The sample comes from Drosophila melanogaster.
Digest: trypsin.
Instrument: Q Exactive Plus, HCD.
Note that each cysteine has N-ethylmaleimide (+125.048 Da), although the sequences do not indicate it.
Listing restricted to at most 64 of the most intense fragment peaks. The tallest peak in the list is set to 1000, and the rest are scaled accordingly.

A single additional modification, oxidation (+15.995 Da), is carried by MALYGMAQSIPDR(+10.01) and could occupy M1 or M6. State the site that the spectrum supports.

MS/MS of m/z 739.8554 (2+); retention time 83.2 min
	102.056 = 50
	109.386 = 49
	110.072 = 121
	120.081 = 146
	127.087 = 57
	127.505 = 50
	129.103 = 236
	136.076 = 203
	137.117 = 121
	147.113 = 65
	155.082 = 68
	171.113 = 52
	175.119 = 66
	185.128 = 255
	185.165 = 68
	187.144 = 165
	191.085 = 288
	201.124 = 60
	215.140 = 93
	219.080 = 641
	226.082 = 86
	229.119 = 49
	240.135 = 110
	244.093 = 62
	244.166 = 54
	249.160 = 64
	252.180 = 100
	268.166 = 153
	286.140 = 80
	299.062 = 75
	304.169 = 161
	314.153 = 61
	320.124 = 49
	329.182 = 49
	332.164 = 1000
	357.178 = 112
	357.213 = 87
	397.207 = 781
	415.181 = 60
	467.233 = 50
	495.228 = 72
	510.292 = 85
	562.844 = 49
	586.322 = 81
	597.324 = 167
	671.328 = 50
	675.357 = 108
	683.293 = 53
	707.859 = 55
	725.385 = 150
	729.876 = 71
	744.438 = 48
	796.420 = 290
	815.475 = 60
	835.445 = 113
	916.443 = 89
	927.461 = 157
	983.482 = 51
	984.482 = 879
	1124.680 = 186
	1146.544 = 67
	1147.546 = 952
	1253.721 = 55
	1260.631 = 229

M1, not M6, is consistent with b3 at 332.164, y9 at 984.482 and y10 at 1147.546. It is on M1, making the peptide M(+15.99)ALYGMAQSIPDR(+10.01).

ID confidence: 99%
Peak labels: imm. Y 136.076, b2-CH4SO 155.082, y1 185.128, a2 191.085, internal SI 201.124, b2 219.080, b3-CH4SO 268.166, a3 304.169, b3-H2O 314.153, internal QSI 329.182, b3 332.164, y3 397.207, a4 467.233, b4 495.228, y4 510.292, y5 597.324, b6 683.293, precursor-CH4SO^2+ 707.859, y6 725.385, y7 796.420, y8 927.461, y9 984.482, y10 1147.546, y11 1260.631